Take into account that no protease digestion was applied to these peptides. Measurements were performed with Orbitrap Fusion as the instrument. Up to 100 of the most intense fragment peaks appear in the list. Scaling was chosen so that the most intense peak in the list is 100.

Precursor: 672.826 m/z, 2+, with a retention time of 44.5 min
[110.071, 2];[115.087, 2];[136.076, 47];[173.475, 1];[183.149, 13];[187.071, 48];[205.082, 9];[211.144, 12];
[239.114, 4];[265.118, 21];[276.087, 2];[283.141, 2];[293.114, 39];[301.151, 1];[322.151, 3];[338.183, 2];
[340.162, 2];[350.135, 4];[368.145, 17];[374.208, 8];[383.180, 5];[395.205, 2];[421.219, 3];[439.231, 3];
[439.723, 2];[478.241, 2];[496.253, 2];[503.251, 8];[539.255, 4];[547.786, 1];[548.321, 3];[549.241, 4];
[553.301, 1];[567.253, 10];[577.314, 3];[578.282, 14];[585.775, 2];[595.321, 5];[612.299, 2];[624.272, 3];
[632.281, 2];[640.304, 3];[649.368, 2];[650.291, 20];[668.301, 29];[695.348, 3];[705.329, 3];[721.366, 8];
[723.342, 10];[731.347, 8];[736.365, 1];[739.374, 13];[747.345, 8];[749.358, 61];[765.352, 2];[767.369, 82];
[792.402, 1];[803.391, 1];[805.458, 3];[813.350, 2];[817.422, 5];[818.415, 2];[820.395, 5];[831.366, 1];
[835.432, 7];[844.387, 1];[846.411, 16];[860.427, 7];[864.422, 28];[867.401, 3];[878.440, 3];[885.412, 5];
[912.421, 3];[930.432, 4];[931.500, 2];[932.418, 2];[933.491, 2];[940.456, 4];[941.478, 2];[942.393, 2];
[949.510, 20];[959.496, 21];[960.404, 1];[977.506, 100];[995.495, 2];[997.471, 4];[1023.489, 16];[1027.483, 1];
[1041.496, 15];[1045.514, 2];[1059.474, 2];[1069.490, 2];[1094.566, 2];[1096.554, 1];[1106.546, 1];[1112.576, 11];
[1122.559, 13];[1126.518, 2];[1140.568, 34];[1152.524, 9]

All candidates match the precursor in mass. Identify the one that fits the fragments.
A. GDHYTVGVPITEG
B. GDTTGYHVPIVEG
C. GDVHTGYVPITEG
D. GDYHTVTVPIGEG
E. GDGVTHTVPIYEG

Final answer: E, GDGVTHTVPIYEG.

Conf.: almost certain, 99%
Marked peaks: 110.07 is imm H | 136.08 is imm Y | 183.15 is internal PI-CO | 187.07 is y2-H2O | 205.08 is y2 | 211.14 is internal PI | 239.11 is internal TH | 265.12 is internal YE-CO | 293.11 is internal YE | 322.15 is internal THT-H2O | 338.18 is internal VTH | 340.16 is internal THT | 350.14 is y3-H2O | 368.15 is y3 | 374.21 is internal PIY | 395.21 is internal GVTH | 439.23 is internal VTHT | 503.25 is internal PIYE | 539.26 is a6 | 549.24 is b6-H2O | 567.25 is b6 | 578.28 is y5 | 640.30 is a7 | 650.29 is b7-H2O | 668.30 is b7 | 739.37 is a8 | 749.36 is b8-H2O | 767.37 is b8 | 846.41 is b9-H2O | 864.42 is b9 | 949.51 is a10 | 959.50 is b10-H2O | 977.51 is b10 | 1112.58 is a11 | 1122.56 is b11-H2O | 1140.57 is b11